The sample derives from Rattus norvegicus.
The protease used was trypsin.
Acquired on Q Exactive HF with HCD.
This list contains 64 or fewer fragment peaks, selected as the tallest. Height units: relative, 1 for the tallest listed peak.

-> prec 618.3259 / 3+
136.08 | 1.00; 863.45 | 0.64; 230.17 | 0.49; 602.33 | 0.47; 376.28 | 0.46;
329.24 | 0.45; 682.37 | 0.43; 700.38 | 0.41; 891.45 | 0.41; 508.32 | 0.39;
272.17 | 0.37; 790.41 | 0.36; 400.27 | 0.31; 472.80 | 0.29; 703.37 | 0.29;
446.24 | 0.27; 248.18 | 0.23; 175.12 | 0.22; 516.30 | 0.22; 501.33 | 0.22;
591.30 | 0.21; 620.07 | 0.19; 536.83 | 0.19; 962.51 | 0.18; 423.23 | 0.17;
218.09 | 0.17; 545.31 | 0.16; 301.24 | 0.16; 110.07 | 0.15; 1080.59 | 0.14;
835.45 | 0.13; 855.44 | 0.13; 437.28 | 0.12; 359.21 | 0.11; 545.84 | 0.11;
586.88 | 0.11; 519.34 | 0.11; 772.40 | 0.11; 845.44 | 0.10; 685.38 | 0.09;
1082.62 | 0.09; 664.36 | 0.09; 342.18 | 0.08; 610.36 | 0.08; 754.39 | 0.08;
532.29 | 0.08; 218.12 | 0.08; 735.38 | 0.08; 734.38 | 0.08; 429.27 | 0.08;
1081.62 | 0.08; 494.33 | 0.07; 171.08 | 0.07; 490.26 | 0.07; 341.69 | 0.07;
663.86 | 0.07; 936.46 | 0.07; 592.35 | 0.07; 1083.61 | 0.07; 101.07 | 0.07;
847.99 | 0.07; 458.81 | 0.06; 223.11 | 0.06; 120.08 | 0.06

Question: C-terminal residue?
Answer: Arginine [R].

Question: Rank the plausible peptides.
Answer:
1) [+229.1629]-AQSPSYVTSTGVSPSR (confidence 99%)

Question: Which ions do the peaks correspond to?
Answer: 136.08 [immonium Y], 863.45 [b6], 230.17 [whole tag], 602.33 [y6], 682.37 [b5-H2O], 700.38 [b5], 891.45 [y9], 790.41 [y8], 703.37 [y7], 446.24 [y4], 175.12 [y1], 516.30 [b3], 962.51 [b7], 545.31 [y5], 835.45 [a6], 359.21 [y3], 772.40 [y8-H2O], 845.44 [b6-H2O], 342.18 [y3-NH3], 429.27 [b2], 101.07 [immonium Q]

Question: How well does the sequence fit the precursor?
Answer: The error is +1.6 ppm, given a calculated m/z of 618.3249.

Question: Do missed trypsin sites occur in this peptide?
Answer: No.

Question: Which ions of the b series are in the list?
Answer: b2, b3, b5, b6 and b7.

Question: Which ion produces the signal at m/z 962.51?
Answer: At m/z 962.51: b7, corresponding to the first 7 residues (AQSPSYV), charge 1+.